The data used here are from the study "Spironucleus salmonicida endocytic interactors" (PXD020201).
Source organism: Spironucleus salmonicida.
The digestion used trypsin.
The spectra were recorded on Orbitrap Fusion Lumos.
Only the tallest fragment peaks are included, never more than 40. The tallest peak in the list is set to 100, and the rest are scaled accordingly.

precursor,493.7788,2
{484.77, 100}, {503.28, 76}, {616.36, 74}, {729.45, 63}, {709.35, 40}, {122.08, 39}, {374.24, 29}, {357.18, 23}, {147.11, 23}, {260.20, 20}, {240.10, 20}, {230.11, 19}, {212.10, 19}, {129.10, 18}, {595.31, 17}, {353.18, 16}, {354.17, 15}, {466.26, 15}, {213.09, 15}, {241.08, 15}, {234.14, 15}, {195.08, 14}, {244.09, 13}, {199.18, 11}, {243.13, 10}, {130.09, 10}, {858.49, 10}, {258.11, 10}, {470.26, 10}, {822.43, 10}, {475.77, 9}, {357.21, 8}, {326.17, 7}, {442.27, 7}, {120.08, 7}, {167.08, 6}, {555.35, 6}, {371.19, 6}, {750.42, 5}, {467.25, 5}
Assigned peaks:
147.11 y1+
260.20 y2+
374.24 y3+
503.28 y4+
616.36 y5+
729.45 y6+
858.49 y7+
258.11 b2+
371.19 b3+
129.10 y1-H2O+
130.09 y1-NH3+
357.21 y3-NH3+
240.10 b2-H2O+
241.08 b2-NH3+
353.18 b3-H2O+
354.17 b3-NH3+
466.26 b4-H2O+
467.25 b4-NH3+
595.31 b5-H2O+
709.35 b6-H2O+
822.43 b7-H2O+
230.11 a2+
484.77 prec-H2O++
243.13 int(EL)
244.09 int(EN)
357.18 int(LEN)
470.26 int(LLEN)
Ranked matches: {"QELLENLK": "firm"}
Modified residues: none | Intensity explained: 81% | Cleavages seen: 7 of 7 | Observed mass: 985.543 Da